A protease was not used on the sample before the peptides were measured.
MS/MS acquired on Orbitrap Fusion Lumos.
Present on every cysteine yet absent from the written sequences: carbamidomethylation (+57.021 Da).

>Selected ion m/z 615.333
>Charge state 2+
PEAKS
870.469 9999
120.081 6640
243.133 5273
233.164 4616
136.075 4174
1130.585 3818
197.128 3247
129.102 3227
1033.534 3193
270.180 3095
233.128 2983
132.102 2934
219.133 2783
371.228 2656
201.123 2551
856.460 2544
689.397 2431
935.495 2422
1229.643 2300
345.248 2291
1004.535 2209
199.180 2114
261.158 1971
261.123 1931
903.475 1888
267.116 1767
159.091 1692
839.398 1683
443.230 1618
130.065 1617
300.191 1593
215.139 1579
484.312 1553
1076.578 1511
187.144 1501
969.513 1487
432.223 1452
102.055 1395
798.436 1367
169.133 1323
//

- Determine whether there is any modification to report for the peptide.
  No, none.

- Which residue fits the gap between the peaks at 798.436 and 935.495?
  Here the gap is 137.059, a match for histidine (H) with its residue mass of 137.059.

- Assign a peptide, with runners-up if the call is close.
  * VPYPDLLHLY | very high

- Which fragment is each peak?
  136.075  imm. Y
169.133  a2
197.128  b2
432.223  y3
689.397  int. PDLLHL
798.436  b7
870.469  y7
935.495  b8
1033.534  y8
1130.585  y9

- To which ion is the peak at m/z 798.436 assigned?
  The identity of the m/z 798.436 peak is b7: the first 7 residues (VPYPDLL), charge 1+.

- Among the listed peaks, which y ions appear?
  y3, y7, y8 and y9.